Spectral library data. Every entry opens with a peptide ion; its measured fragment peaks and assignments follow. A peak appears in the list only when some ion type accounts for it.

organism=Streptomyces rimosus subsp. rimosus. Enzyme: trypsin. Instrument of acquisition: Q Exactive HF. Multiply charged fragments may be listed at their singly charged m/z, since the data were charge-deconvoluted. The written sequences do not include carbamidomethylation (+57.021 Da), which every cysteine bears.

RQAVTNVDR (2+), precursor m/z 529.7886
112.088 <39> [imm R-NH3]
157.109 <46> [y1-H2O]
158.093 <23> [y1-NH3]
175.119 <306> [y1]
273.119 <23> [y2-NH3]
670.363 <36> [b6]
774.410 <34> [y7]
867.433 <21> [b8-NH3]
884.458 <109> [b8]
902.471 <47> [y8]
1058.570 <1000> [precursor]
Est. probability: 0.99

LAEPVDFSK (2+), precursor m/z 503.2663
70.066 <177> [imm P]
72.082 <161> [imm V]
84.045 <43> [imm E-H2O]
84.082 <59> [imm K-NH3]
86.097 <1000> [imm L/I]
102.056 <80> [imm E]
120.081 <175> [imm F]
129.103 <180> [y1-H2O]
147.113 <80> [y1]
157.134 <389> [a2]
185.129 <381> [b2]
201.088 <45> [int AE]
234.146 <52> [y2]
312.154 <38> [int PVD]
381.214 <102> [y3]
459.224 <40> [int PVDF]
496.242 <169> [y4]
595.309 <54> [y5]
692.364 <399> [y6]
803.394 <59> [y7-H2O]
821.404 <80> [y7]
892.441 <92> [y8]
Est. probability: 0.99

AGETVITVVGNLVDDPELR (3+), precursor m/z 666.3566
172.072 <45> [int GN]
173.129 <63> [int TV-CO]
175.119 <73> [y1]
201.124 <76> [int TV]
213.087 <38> [int DP]
258.109 <58> [b3]
271.140 <53> [int VGN]
285.156 <37> [int GNL]
288.204 <169> [y2]
296.198 <65> [int TVI-H2O]
314.208 <33> [int TVI]
341.147 <93> [b4-H2O]
359.157 <47> [b4]
430.231 <36> [a5]
440.214 <131> [b5-H2O]
458.225 <78> [b5]
497.274 <39> [y4-NH3]
514.300 <1000> [y4]
553.299 <36> [b6-H2O]
571.311 <39> [b6]
629.327 <187> [y5]
654.347 <61> [b7-H2O]
744.351 <510> [y6]
753.417 <101> [b8-H2O]
843.421 <395> [y7]
956.505 <74> [y8]
1070.551 <37> [y9]
1110.546 <37> [y10-NH3]
1127.571 <160> [y10]
1226.637 <71> [y11]
Est. probability: 0.99